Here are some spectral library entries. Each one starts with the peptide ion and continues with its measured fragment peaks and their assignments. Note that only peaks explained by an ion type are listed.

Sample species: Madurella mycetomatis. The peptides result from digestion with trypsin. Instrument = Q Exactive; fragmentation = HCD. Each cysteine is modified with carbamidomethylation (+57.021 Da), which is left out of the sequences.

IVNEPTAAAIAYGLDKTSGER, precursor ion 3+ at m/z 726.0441
158.093 11 y1-NH3
175.119 40 y1
181.097 21 y3^2
185.165 92 a2
213.160 34 b2
214.118 16 int(AAA)
216.098 22 y4-NH3^2
226.119 15 int(TAA-H2O)
244.128 26 int(TAA)
252.133 34 int(PTA-H2O)
270.146 32 int(PTA)
292.131 13 int(AYG)
327.204 34 b3
341.181 42 int(PTAA)
412.219 37 int(PTAAA)
677.358 63 y6
962.487 57 y9
1125.545 99 y10
1196.587 100 y11
1309.675 50 y12
1451.740 26 y14
ID confidence: 0.99

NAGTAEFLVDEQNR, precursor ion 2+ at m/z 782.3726
141.066 17 int(GT-H2O)
158.093 45 a2
159.077 7 int(GT)
169.061 20 b2-NH3
173.092 10 int(TA)
175.119 27 y1
186.087 67 b2
201.086 14 int(AE)
212.103 32 int(AGT-H2O)
230.114 12 int(AGT)
233.164 7 int(FL-CO)
243.109 17 b3
261.159 7 int(FL)
272.134 9 y2-NH3
277.119 6 int(EF)
289.163 9 y2
326.146 18 b4-H2O
327.132 7 b4-NH3
344.155 9 b4
348.156 14 int(AEF)
397.184 9 b5-H2O
400.194 6 y3-NH3
417.221 24 y3
526.226 6 b6-H2O
527.214 11 b6-NH3
528.253 10 y4-H2O
546.263 100 y4
644.259 9 y5-NH3
661.288 75 y5
743.330 8 y6-NH3
760.358 73 y6
873.444 76 y7
1020.511 100 y8
1131.538 18 y9-H2O
1149.550 62 y9
1220.582 53 y10
1321.642 17 y11
1322.639 20 y11 isotope
1378.662 25 y12
ID confidence: 0.99

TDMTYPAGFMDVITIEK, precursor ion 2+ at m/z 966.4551
189.087 16 a2
217.082 100 b2
226.119 31 int(PAG)
258.145 18 y2-H2O
276.155 23 y2
330.111 50 b3-H2O
348.120 49 b3
373.187 30 int(PAGF)
389.244 12 y3
431.159 80 b4-H2O
449.168 21 b4
451.165 13 int(GFMD)
490.288 40 y4
603.369 32 y5
619.253 96 int(PAGFMD)
702.442 19 y6
948.496 16 y8
1152.609 23 y10
1223.621 13 y11
1320.689 59 y12
ID confidence: 0.90

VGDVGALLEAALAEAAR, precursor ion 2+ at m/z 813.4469
157.098 41 b2
175.119 40 y1
228.134 36 int(VGA)
242.150 26 int(GAL)
272.124 85 b3
343.162 45 int(DVGA)
772.423 50 y8
901.474 77 y9
1014.554 100 y10
1127.644 66 y11
1255.701 77 y13
ID confidence: 0.99

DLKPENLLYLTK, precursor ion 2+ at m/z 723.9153
147.113 18 y1
201.124 100 a2
229.118 46 b2
248.160 33 y2
361.245 16 y3
524.310 26 y4
810.433 11 b7
864.514 10 y7
993.554 11 y8
1073.595 10 y9-NH3
1090.609 47 y9
ID confidence: 0.99